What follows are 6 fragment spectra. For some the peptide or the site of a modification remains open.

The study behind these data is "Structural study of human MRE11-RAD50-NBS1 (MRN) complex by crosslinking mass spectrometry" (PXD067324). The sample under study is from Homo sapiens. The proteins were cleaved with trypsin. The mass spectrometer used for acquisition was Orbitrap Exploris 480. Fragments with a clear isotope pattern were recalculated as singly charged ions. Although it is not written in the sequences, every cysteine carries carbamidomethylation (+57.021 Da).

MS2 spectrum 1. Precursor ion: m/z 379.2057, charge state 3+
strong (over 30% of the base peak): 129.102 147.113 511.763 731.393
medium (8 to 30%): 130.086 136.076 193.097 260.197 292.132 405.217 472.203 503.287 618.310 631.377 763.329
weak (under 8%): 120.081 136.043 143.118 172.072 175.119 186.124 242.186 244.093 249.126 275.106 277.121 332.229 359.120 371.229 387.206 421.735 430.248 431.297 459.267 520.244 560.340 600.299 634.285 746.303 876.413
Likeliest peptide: IM(diox)KLDNEIK - 90%
Elemental formula: C48H86N12O17S | Backbone bonds with an ion: 7 of 8 | Order taken from the database: N6-E7
Peak annotations: y1 147.113; y2 260.197; y4 503.287; y5 618.310; y6 731.393; y7^2 430.248; y8^2 511.763; b2 277.121; b3 405.217; b7 876.413; y1-18 129.102; y1-17 130.086; y2-18 242.186; y3-18 371.229; y5-18 600.299; y7-17^2 421.735; b3-18 387.206; a2 249.126; int NE 244.093; int M(diox)K 292.132; int DNE 359.120; int LDNE 472.203; int M(diox)KLD 520.244

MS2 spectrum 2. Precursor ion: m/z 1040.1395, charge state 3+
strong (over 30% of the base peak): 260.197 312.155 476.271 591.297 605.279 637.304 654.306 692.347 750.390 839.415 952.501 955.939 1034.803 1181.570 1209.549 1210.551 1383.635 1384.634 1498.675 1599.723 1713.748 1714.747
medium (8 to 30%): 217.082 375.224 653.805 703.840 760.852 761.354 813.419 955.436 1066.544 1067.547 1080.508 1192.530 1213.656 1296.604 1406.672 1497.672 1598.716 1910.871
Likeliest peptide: NKEQHLSENEPVDTNSDN(deam)NLFTDTDLK - 90% / NKEQHLSENEPVDTNSDNN(deam)LFTDTDLK - 5%
The peaks do not settle the modification site.
Elemental formula: C129H200N36O54 | Backbone bonds with an ion: 19 of 26 | Order taken from the database: N1-H5, S7-N9, L26-K27
Peak annotations, taking the likeliest candidate: y2 260.197; y3 375.224; y4 476.271; y5 591.297; y6 692.347; y7 839.415; y8 952.501; y9 1066.544; y10 1181.570; y11 1296.604; y12 1383.635; y13 1497.672; y14 1598.716; y15 1713.748; y17^2 955.436; b5 637.304; b6 750.390; b9 1080.508; b10 1209.549; b10^2 605.279; b11^2 653.805; b13^2 760.852; b10-17 1192.530; int SE 217.082; int PVD 312.155; b11^2 M+1 654.306; b13^2 M+1 761.354; y17^2 M+1 955.939; y9 M+1 1067.547; b10 M+1 1210.551; y12 M+1 1384.634; y13 M+1 1498.675; y14 M+1 1599.723; y15 M+1 1714.747

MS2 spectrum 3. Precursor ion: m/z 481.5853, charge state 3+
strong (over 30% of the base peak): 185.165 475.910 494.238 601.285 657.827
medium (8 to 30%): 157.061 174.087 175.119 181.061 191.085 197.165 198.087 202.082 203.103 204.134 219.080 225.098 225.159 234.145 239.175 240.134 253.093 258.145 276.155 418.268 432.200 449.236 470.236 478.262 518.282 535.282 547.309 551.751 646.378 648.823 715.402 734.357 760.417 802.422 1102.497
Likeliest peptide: KLVDCH(ox)RELEK - 70%
Peak annotations: y2 276.155; y4 518.282; y7^2 494.238; y8 1102.497; y8^2 551.751; y9^2 601.285; y10^2 657.827; b10^2 648.823; y2-18 258.145; b2-17 225.159; precursor-17^3 475.910

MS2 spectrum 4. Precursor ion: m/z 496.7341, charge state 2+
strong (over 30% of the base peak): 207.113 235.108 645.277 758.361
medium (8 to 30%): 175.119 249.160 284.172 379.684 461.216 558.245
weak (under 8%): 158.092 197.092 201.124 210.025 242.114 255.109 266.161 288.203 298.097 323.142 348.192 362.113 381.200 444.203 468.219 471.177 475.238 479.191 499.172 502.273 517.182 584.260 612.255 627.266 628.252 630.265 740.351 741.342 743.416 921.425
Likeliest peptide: AYISNCHK - 99%
Elemental formula: C42H65N13O13S | Backbone bonds with an ion: 6 of 7 | Order taken from the database: H7-K8
Peak annotations: y2 284.172; y3 444.203; y4 558.245; y5 645.277; y5^2 323.142; y6 758.361; y6^2 379.684; y7 921.425; y7^2 461.216; b2 235.108; b3 348.192; y2-18 266.161; y5-18 627.266; y5-17 628.252; y6-18 740.351; y6-17 741.342; a2 207.113; int IS 201.124; int CH 298.097; int SNC 362.113; int SNCH 499.172

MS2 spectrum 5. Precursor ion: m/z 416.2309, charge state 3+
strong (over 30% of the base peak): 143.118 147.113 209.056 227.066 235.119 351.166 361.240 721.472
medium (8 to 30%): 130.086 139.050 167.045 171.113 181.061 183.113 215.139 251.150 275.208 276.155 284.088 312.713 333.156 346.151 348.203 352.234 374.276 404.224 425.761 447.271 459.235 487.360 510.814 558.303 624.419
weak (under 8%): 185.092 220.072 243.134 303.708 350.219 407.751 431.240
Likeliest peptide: EN(-nh3)GLEPHLVKK - 75%
Peak annotations: y1 147.113; y2 275.208; y3 374.276; y4 487.360; y5 624.419; y5^2 312.713; y6 721.472; y6^2 361.240; y7^2 425.761; y9^2 510.814; b2 227.066; b3 284.088; y1-17 130.086; b2-18 209.056; int GL-28 143.118; int GL 171.113; int LE-28 215.139; int PH 235.119; int LE 243.134; int HL 251.150; int PHL 348.203; int HLV 350.219; int PHLV 447.271

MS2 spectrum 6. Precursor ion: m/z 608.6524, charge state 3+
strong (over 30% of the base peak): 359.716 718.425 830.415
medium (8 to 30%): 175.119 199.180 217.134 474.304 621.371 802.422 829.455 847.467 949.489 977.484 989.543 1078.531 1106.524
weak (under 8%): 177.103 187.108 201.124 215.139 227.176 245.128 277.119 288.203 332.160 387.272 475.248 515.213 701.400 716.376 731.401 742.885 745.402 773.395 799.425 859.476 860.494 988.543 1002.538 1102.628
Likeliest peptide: LRVD(-h2o)YSGGFEPFSVLR - 50% / LRVDYS(-h2o)GGFEPFSVLR - 35%
The peaks do not settle the modification site.
Peak annotations, taking the likeliest candidate: y1 175.119; y2 288.203; y3 387.272; y4 474.304; y5 621.371; y6 718.425; y6^2 359.716; y7 847.467; b6 716.376; b7 773.395; b8 830.415; b9 977.484; b10 1106.524; y6-17 701.400; y7-18 829.455; a7 745.402; a8 802.422; a9 949.489; a10 1078.531; int SV 187.108; int PF-28 217.134; int PF 245.128; int FE 277.119; int PFS 332.160